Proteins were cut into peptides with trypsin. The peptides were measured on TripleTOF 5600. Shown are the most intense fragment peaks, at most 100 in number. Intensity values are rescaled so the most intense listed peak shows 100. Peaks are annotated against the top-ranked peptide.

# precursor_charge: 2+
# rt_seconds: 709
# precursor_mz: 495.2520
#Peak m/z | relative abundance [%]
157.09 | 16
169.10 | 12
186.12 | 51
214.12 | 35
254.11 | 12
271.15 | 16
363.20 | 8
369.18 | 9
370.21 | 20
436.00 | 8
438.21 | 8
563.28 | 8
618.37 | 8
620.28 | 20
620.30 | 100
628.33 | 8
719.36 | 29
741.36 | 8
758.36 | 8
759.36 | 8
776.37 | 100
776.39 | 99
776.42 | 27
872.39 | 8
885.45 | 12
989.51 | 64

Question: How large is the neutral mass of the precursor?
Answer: The value is 988.489 Da, the product of (m/z − 1.00728) and 2.

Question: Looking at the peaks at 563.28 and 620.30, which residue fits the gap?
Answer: A difference of 57.02 is observed; it matches glycine (G), residue mass 57.02.

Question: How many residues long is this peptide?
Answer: 10 residues long.

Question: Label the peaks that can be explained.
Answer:
| m/z | ion |
|---|---|
| 363.20 | y3 +STR |
| 563.28 | y5 +AE |
| 620.30 | y6 +G |
| 719.36 | y7 +V |
| 776.39 | y8 +G |
| 214.12 | b2 +NV |
| 370.21 | b4 +GV |
| 759.36 | y8-NH3 |
| 254.11 | b3-NH3 |
| 186.12 | a2 |
| 989.51 | parent |

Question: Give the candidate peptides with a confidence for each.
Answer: NVGVGAESTR (0.99)